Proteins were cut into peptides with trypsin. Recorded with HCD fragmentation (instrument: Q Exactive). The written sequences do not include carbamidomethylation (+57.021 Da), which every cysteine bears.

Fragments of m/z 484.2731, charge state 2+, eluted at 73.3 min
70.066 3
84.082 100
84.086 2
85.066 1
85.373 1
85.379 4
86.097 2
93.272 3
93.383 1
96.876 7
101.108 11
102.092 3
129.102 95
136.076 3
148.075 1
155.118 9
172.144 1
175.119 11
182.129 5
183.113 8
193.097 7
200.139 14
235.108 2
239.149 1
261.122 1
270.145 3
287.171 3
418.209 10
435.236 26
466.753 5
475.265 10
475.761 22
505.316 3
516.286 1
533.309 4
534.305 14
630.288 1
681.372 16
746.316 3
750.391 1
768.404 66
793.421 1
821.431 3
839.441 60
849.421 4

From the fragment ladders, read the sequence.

The neutral mass is 966.532 Da for the 2+ precursor at m/z 484.2731.

y ladder, read from the C-terminal end, beginning with water plus a proton (19.018):
y1 175.119: +156.101 = R
y3 435.236: +260.117 = maybe L/I + M(+15.99), or P + Y; order not shown
y4 534.305: +99.069 = V
y5 681.372: +147.067 = F
y6 768.404: +87.032 = S
y7 839.441: +71.037 = A
Step from the final y ion to the whole peptide (MH+): 128.10 = K

b series, N-terminal residue first, counted from a proton (1.007):
b2 200.139: +199.132 = maybe A + K; order not shown
b3 287.171: +87.032 = S
b5 533.309: +246.138 = maybe F + V; order not shown
b7 793.421: +260.112 = maybe L/I + M(+15.99), or P + Y; order not shown
Interval from the last b ion to the full peptide (MH+ less H2O): 156.11 = R

So far the sequence reads KASFV[260.112]R, with masses in place of the unread parts.

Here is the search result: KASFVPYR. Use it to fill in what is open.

PY accounts for the 260.112 gap (calc. 260.116).
The peptide's calculated mass is 966.529 Da.

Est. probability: 99%
Annotated peaks: 175.12 is y1, 435.24 is y3, 534.31 is y4, 681.37 is y5, 768.40 is y6, 839.44 is y7, 200.14 is b2, 287.17 is b3, 533.31 is b5, 793.42 is b7, 418.21 is y3-NH3, 750.39 is y6-H2O, 821.43 is y7-H2O, 182.13 is b2-H2O, 183.11 is b2-NH3, 270.15 is b3-NH3, 516.29 is b5-NH3, 101.11 is a1, 172.14 is a2, 505.32 is a5, 475.27 is prec-H2O++, 475.76 is prec-NH3++, 235.11 is int SF, 261.12 is int PY, 70.07 is Imm-P, 84.08 is Imm-K-NH3, 136.08 is Imm-Y